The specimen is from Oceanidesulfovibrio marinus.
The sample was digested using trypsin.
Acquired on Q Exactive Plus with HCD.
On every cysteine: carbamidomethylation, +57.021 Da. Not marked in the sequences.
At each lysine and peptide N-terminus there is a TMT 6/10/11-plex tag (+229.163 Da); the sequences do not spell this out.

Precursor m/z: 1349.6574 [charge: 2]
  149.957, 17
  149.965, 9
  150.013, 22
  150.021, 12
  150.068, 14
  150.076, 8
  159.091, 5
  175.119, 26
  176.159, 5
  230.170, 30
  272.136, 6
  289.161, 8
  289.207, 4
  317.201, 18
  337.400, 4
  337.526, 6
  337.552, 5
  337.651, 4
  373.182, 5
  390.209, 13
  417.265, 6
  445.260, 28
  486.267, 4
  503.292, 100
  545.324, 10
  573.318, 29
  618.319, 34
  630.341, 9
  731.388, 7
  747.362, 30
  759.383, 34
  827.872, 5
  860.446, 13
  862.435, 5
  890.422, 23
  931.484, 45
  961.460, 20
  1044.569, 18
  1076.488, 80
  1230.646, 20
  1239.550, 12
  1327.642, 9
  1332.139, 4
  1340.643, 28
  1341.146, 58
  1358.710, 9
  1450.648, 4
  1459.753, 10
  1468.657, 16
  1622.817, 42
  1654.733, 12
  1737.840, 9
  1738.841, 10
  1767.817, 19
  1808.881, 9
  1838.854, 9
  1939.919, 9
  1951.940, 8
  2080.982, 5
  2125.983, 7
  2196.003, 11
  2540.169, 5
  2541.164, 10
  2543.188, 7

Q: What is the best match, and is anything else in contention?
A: {"SQQGEMADYTQWIAIEDLTNR": "99%"}

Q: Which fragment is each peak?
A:
159.09: imm(W)
175.12: y1
230.17: whole tag
272.14: y2-17
289.16: y2
289.21: a1
317.20: b1
373.18: y3-17
390.21: y3
417.27: a2
445.26: b2
486.27: y4-17
503.29: y4
545.32: a3
573.32: b3
618.32: y5
630.34: b4
731.39: a5
747.36: y6
759.38: b5
860.45: y7
890.42: b6
931.48: y8
961.46: b7
1044.57: y9
1076.49: b8
1230.65: y10
1239.55: b9
1340.64: prec-18^2
1341.15: prec-17^2
1358.71: y11
1450.65: b11-18
1459.75: y12
1468.66: b11
1622.82: y13
1654.73: b12
1737.84: y14
1738.84: y14+i
1767.82: b13
1808.88: y15
1838.85: b14
1939.92: y16
1951.94: b15
2080.98: b16
2125.98: y18
2196.00: b17

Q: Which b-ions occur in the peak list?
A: b1, b2, b3, b4, b5, b6, b7, b8, b9, b11, b12, b13, b14, b15, b16 and b17.

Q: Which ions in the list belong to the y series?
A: y1, y2, y3, y4, y5, y6, y7, y8, y9, y10, y11, y12, y13, y14, y15, y16 and y18.

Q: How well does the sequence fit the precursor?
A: Expected m/z 1349.6526; deviation +3.5 ppm.

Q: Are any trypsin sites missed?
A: No, none.